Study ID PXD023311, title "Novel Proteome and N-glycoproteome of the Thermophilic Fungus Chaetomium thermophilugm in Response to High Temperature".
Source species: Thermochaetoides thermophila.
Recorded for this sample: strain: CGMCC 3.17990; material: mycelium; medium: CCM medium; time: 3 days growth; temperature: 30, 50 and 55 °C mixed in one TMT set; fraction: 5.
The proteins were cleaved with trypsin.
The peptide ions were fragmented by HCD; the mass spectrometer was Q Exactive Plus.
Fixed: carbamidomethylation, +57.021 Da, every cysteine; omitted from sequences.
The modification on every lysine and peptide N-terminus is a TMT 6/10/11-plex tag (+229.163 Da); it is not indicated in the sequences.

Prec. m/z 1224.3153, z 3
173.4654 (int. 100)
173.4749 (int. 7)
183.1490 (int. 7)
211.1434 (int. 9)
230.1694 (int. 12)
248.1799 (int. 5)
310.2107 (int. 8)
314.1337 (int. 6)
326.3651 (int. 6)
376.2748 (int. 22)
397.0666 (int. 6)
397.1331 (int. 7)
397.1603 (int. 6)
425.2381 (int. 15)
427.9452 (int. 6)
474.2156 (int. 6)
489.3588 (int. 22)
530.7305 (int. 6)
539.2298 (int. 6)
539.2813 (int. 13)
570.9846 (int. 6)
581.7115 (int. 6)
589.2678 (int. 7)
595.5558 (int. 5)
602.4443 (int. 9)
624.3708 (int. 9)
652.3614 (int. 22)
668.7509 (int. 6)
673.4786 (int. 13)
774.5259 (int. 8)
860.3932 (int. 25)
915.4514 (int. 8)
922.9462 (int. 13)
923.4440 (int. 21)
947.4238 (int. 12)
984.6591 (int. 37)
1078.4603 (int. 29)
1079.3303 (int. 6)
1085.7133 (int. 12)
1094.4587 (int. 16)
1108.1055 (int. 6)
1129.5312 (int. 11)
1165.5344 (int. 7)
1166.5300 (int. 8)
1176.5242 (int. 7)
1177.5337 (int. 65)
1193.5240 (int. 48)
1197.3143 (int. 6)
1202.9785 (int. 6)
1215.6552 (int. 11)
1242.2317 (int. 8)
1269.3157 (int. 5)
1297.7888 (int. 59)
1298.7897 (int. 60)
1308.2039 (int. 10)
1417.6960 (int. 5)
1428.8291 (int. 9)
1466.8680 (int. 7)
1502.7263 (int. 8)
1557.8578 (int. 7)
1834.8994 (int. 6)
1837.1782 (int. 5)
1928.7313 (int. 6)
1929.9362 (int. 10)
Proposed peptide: GESGANDSM(+15.99)VPLVDNLLGVEMPDTPLTAILK (high, 98%)
Calculated monoisotopic mass: 3669.9251 Da
Mass error: -0.3 ppm
Share of listed intensity explained: 51%
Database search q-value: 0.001
Source protein: Indoleamine 2,3-dioxygenase-like protein (CTHT_0051700, G0SDG5)
Location: 302-332
Neutral mass: 3669.924 Da
Matched peaks:
173.4654 (int. 100) ?
173.4749 (int. 7) ?
183.1490 (int. 7) ?
211.1434 (int. 9) ?
230.1694 (int. 12) cleaved tag
248.1799 (int. 5) ?
310.2107 (int. 8) internal-VPL
314.1337 (int. 6) internal-PDT
326.3651 (int. 6) ?
376.2748 (int. 22) y1+
397.0666 (int. 6) ?
397.1331 (int. 7) ?
397.1603 (int. 6) ?
425.2381 (int. 15) internal-PLVD
427.9452 (int. 6) ?
474.2156 (int. 6) ?
489.3588 (int. 22) y2+
530.7305 (int. 6) ?
539.2298 (int. 6) ?
539.2813 (int. 13) internal-PLVDN
570.9846 (int. 6) ?
581.7115 (int. 6) ?
589.2678 (int. 7) ?
595.5558 (int. 5) ?
602.4443 (int. 9) y3+
624.3708 (int. 9) ?
652.3614 (int. 22) internal-PLVDNL
668.7509 (int. 6) ?
673.4786 (int. 13) y4+
774.5259 (int. 8) y5+
860.3932 (int. 25) b7+
915.4514 (int. 8) ?
922.9462 (int. 13) ?
923.4440 (int. 21) ?
947.4238 (int. 12) b8+
984.6591 (int. 37) y7+
1078.4603 (int. 29) ?
1079.3303 (int. 6) ?
1085.7133 (int. 12) y8+
1094.4587 (int. 16) b9+
1108.1055 (int. 6) ?
1129.5312 (int. 11) b10-CH4SO+
1165.5344 (int. 7) a10+
1166.5300 (int. 8) a10+ iso1
1176.5242 (int. 7) ?
1177.5337 (int. 65) ?
1193.5240 (int. 48) b10+
1197.3143 (int. 6) ?
1202.9785 (int. 6) precursor-CH4SO+++
1215.6552 (int. 11) ?
1242.2317 (int. 8) ?
1269.3157 (int. 5) ?
1297.7888 (int. 59) y10+
1298.7897 (int. 60) y10+ iso1
1308.2039 (int. 10) ?
1417.6960 (int. 5) ?
1428.8291 (int. 9) y11+
1466.8680 (int. 7) ?
1502.7263 (int. 8) b13+
1557.8578 (int. 7) y12+
1834.8994 (int. 6) ?
1837.1782 (int. 5) ?
1928.7313 (int. 6) ?
1929.9362 (int. 10) ?